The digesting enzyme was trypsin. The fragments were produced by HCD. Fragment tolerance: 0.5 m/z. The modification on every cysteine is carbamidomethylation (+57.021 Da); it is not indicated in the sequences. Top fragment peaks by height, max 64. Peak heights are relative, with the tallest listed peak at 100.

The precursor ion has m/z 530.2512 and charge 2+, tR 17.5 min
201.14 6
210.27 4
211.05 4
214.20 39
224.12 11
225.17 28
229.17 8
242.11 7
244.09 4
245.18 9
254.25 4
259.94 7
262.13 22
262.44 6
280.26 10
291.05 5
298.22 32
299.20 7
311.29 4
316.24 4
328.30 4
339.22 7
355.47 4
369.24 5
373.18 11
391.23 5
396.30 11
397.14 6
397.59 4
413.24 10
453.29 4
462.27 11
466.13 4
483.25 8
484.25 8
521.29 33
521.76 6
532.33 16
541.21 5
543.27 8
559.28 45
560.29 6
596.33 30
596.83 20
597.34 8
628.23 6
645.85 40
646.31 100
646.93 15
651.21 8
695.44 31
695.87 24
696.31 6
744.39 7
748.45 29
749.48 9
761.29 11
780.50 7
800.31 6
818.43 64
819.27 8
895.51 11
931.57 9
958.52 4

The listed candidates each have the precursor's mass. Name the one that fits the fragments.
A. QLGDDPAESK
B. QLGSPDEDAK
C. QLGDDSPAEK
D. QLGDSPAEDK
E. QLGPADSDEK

QLGDSPAEDK, listed as D. Compare the matched b and y ions: 7 for A, 8 for B, 7 for C, 12 for D and 8 for E.

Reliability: 0.99
Matched peaks: y2 = 262.13, y3 = 391.23, y4 = 462.27, y5 = 559.28, y5^2+ = 280.26, y6 = 646.31, y7 = 761.29, y8 = 818.43, y9 = 931.57, b2 = 242.11, b3 = 299.20, y2-18 = 244.09, y2-17 = 245.18, y3-18 = 373.18, y5-18 = 541.21, y6-18 = 628.23, y7-17 = 744.39, y8-18 = 800.31, b2-18 = 224.12, b2-17 = 225.17, b4-18 = 396.30, b5-18 = 483.25, b8-18 = 780.50, a2 = 214.20, precursor-18^2+ = 521.29, y5 isotope = 560.29, y8 isotope = 819.27